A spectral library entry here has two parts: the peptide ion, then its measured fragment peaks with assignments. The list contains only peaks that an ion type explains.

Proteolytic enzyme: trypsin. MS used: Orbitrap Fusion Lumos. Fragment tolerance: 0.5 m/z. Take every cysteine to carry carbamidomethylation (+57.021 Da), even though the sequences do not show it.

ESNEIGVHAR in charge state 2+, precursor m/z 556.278
175.1 = 3 (y1),
246.2 = 4 (y2),
313.2 = 9 (b3-H2O),
331.2 = 5 (b3),
383.3 = 18 (y3),
432.3 = 2 (a4),
442.3 = 19 (b4-H2O),
448.3 = 8 (y8 2+),
460.3 = 13 (b4),
482.4 = 10 (y4),
483.5 = 3 (y4 isotope),
492.0 = 13 (y9 2+),
521.3 = 7 (y5-H2O),
539.3 = 100 (y5),
547.6 = 44 (precursor-H2O 2+),
573.3 = 2 (b5),
612.3 = 3 (b6-H2O),
630.4 = 8 (b6),
652.4 = 49 (y6),
763.4 = 3 (y7-H2O),
781.4 = 21 (y7),
848.4 = 3 (b8-H2O),
866.4 = 2 (b8),
878.5 = 2 (y8-NH3),
895.5 = 17 (y8),
982.5 = 4 (y9)
Estimated confidence: 99%

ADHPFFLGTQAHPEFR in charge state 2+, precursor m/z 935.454
296.2 = 3 (a3),
306.2 = 7 (b3-H2O),
322.3 = 6 (y2),
324.2 = 20 (b3),
540.2 = 3 (a5),
548.4 = 22 (y4),
568.3 = 7 (b5),
685.4 = 8 (y5),
687.3 = 6 (a6),
697.4 = 5 (b6-H2O),
715.4 = 9 (b6),
725.5 = 4 (y12 2+),
756.5 = 8 (y6),
774.2 = 21 (y13 2+),
800.5 = 4 (a7),
811.5 = 3 (b7-NH3),
828.5 = 7 (b7),
833.7 = 23 (y14-H2O 2+),
842.7 = 14 (y14 2+),
884.5 = 8 (y7),
926.8 = 11 (precursor-H2O 2+),
985.5 = 9 (y8),
1025.5 = 4 (y9-NH3),
1042.6 = 44 (y9),
1096.7 = 3 (b10-H2O),
1114.6 = 4 (b10),
1155.7 = 29 (y10),
1168.6 = 4 (b11-NH3),
1185.6 = 8 (b11),
1284.7 = 3 (y11-H2O),
1294.7 = 4 (a12),
1302.7 = 29 (y11),
1322.7 = 8 (b12),
1449.8 = 23 (y12),
1529.8 = 9 (y13-NH3),
1546.9 = 100 (y13)
Estimated confidence: 99%